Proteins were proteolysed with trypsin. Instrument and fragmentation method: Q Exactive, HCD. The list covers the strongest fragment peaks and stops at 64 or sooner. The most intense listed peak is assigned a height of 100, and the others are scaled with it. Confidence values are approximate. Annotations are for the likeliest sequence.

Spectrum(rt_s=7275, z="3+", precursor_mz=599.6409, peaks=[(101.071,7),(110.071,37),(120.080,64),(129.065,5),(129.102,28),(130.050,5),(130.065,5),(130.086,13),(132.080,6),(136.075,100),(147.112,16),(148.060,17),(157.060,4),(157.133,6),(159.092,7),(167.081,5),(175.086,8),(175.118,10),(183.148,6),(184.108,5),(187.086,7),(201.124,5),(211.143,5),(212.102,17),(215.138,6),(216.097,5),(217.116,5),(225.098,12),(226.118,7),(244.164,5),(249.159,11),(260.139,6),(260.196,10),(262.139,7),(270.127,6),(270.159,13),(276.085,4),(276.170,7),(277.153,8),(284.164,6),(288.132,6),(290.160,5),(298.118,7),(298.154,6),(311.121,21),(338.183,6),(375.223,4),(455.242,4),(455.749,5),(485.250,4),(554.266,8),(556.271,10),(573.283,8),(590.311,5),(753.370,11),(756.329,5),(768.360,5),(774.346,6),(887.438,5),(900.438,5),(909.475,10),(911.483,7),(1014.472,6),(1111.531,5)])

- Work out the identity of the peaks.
  120.080 = Imm-F; 129.102 = a2; 130.086 = y1-NH3; 136.075 = Imm-Y; 147.112 = y1; 183.148 = internal LP-CO; 184.108 = internal PN-CO; 211.143 = internal LP; 212.102 = internal PN; 215.138 = internal TI; 216.097 = internal NT; 262.139 = y2; 375.223 = y3; 556.271 = y9²⁺; 573.283 = b6; 590.311 = y5; 753.370 = y6; 900.438 = y7; 1014.472 = y8; 1111.531 = y9

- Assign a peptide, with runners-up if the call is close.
  VGDSTILPNFYNTLDK
Chance of being right: 99%
Alternatives: -